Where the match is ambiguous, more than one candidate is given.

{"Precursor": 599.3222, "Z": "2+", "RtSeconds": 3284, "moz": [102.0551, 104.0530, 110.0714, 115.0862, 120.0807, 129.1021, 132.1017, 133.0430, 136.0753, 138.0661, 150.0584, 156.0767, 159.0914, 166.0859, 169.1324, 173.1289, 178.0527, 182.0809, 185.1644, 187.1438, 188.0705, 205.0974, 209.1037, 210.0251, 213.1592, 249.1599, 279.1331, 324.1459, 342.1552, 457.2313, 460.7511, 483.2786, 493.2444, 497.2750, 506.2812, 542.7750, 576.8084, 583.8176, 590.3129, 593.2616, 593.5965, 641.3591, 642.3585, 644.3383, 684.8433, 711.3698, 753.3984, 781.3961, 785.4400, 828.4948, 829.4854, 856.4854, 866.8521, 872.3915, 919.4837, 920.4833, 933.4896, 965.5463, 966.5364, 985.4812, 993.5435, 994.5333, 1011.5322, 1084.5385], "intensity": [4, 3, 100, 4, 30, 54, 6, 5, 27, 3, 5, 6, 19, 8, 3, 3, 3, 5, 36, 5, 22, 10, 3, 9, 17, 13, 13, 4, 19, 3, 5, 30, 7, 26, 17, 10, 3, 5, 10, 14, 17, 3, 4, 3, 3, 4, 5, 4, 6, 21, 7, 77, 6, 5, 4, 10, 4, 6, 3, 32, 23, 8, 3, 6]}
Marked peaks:
imm. E 102.0551
imm. H 110.0714
imm. W 159.0914
a2 185.1644
y1 205.0974
internal AH 209.1037
b2 213.1592
y2-H2O 324.1459
y2 342.1552
y8²⁺ 493.2444
b9²⁺ 497.2750
y9²⁺ 542.7750
precursor-H2O²⁺ 590.3129
a8 828.4948
b8 856.4854
y7 872.3915
a9 965.5463
y8 985.4812
b9 993.5435
Match: LVLERSSAHW
Confidence: 99%
Next best: -
Modified residues: none; Precursor error: -0.3 ppm; Intensity explained: 51%; Protein match: NCK-interacting protein with SH3 domain (NCKIPSD, Q9NZQ3); Position in protein: 25-34; Organism: Homo sapiens; Neutral mass: 1196.630 Da; Order not shown by the fragments: E4-A8

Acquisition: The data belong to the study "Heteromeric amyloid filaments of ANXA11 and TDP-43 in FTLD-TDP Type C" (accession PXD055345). The sample comes from Homo sapiens. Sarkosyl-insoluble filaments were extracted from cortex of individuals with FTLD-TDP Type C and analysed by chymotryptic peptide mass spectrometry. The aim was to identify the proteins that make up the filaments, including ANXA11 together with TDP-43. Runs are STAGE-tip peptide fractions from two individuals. Sample details: material: prefrontal cortex, sarkosyl-insoluble filament extract; clinical group: FTLD-TDP type C; extract: sarkosyl-insoluble, chymotrypsin digest; fraction: 4. Enzyme: chymotrypsin. Fragment spectra were generated by HCD and measured on Q Exactive Plus.